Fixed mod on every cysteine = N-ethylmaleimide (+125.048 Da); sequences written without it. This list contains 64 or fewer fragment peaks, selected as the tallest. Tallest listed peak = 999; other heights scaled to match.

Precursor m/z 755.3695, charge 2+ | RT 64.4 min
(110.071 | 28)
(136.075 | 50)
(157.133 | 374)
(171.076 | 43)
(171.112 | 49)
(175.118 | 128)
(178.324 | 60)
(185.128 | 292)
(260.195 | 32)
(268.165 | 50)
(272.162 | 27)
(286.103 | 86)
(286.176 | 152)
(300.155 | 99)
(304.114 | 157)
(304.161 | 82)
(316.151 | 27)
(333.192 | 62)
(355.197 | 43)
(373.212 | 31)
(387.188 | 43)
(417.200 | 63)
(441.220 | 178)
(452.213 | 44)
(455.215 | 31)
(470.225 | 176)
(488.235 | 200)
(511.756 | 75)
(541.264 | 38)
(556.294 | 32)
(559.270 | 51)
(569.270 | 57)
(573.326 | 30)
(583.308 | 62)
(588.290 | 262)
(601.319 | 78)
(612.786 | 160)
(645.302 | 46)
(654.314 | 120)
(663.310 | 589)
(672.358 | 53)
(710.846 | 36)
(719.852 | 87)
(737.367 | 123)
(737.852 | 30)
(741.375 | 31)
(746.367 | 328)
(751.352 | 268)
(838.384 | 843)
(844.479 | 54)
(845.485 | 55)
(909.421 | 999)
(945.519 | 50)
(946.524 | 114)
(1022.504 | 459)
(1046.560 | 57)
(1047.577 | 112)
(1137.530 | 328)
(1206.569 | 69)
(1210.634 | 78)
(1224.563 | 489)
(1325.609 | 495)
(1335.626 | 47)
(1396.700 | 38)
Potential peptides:
1. ALTSDLASYFHER (prob. 0.99)
PTMs: none
Elemental formula: C67H100N18O22
Theoretical neutral mass: 1508.7260 Da
Share of listed intensity explained: 86%
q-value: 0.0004
Neutral mass: 1508.724 Da
Residues the ladder does not order: none
Fragment ions: 110.071: imm(H), 136.075: imm(Y), 157.133: a2, 175.118: y1, 185.128: b2, 268.165: b3-18, 272.162: internal-LAS, 286.103: internal-TSD-18, 286.176: b3, 300.155: internal-DLA, 304.114: internal-TSD, 304.161: y2, 316.151: internal-SDL, 355.197: b4-18, 373.212: b4, 387.188: internal-SDLA, 417.200: internal-LTSD, 441.220: y3, 455.215: y7^2, 470.225: b5-18, 488.235: b5, 511.756: y8^2, 569.270: y9^2, 573.326: a6, 583.308: b6-18, 588.290: y4, 601.319: b6, 612.786: y10^2, 663.310: y11^2, 672.358: b7, 710.846: y12-18^2, 719.852: y12^2, 741.375: b8-18, 746.367: prec-18^2, 751.352: y5, 838.384: y6, 909.421: y7, 1022.504: y8, 1137.530: y9, 1206.569: b11, 1224.563: y10, 1325.609: y11, 1335.626: b12

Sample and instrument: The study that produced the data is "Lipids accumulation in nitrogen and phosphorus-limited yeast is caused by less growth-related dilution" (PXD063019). Species in the dataset: Yarrowia lipolytica and Rhodotorula toruloides. Cleavage enzyme: trypsin. The method of fragmentation was HCD.